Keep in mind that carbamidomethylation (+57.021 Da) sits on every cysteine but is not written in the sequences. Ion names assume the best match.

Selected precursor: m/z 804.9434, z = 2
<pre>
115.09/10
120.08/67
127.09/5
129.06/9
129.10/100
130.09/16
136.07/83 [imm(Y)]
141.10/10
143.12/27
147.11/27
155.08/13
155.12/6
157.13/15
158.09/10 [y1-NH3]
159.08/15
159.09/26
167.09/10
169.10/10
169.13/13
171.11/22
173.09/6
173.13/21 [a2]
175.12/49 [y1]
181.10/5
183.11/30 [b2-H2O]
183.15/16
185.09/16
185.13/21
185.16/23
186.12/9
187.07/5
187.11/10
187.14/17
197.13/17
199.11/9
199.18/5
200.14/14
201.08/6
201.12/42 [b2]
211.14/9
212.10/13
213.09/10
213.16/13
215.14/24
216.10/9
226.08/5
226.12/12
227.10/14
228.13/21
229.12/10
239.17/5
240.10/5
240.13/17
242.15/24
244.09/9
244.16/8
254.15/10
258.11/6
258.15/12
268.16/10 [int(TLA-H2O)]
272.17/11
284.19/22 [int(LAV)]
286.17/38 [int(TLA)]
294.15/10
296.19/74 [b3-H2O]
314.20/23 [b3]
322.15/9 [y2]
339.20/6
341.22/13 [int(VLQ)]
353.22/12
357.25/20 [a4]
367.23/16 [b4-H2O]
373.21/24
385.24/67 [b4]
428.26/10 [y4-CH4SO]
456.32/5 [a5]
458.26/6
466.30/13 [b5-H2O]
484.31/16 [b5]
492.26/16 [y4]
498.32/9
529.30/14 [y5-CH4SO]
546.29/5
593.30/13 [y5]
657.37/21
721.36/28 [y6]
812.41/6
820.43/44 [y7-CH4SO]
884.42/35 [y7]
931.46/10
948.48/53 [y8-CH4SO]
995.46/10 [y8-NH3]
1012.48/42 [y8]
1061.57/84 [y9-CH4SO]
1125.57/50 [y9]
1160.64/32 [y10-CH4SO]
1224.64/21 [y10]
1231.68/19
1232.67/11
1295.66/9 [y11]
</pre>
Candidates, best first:
1. VTLAVLQYQTAVM(+15.99)R: 99%
Formula: C71H121N19O21S
Monoisotopic mass: 1607.8705 Da
Error: +1.1 ppm
Cleavages seen: 11 of 13
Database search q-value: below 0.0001
Protein: Coatomer subunit beta' (COPbeta2, B7FZS9)
Position in protein: 599-612
Residues whose order the peaks leave open: V1-T2, A11-V12

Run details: organism=Phaeodactylum tricornutum. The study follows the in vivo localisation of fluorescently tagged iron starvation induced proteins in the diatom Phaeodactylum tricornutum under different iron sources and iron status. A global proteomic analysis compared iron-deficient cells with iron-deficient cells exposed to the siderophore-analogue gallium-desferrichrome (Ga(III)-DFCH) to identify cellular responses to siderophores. Experimental condition: material: cells. Proteins were digested with trypsin. Spectra from Q Exactive Plus.